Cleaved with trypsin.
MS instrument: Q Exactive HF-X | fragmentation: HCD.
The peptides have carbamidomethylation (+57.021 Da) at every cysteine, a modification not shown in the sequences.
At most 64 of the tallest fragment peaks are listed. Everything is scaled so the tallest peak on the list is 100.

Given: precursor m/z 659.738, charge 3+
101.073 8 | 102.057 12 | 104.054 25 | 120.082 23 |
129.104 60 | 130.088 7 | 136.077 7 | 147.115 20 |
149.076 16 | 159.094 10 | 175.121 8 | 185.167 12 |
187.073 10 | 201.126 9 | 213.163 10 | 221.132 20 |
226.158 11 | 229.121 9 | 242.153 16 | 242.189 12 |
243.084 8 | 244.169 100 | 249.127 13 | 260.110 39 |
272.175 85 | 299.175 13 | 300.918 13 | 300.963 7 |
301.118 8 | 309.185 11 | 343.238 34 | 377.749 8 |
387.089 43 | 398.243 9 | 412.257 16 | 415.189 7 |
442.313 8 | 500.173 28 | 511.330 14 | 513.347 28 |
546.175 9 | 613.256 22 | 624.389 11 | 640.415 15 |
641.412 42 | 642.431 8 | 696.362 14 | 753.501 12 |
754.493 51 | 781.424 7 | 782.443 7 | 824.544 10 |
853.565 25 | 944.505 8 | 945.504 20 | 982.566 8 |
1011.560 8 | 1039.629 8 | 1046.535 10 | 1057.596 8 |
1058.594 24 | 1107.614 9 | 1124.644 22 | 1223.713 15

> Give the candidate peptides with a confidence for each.
IKLGLDLANGEVLQAVVPK
Certainty: confident
Competing matches: -

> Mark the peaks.
101.073 Q immonium | 102.057 E immonium | 129.104 y1-H2O | 130.088 y1-NH3 | 147.115 y1 | 226.158 y2-H2O | 242.189 b2 | 244.169 y2 | 299.175 int. LAN | 301.118 int. NGE | 343.238 y3 | 377.749 y7++ | 398.243 int. QAVV | 442.313 y4 | 513.347 y5 | 640.415 b6 | 641.412 y6 | 753.501 b7 | 754.493 y7 | 853.565 y8 | 1039.629 y10 | 1107.614 b11-NH3 | 1124.644 b11 | 1223.713 b12

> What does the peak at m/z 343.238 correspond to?
m/z 343.238 is labelled y3, which refers to the last 3 residues (VPK), charge 1+.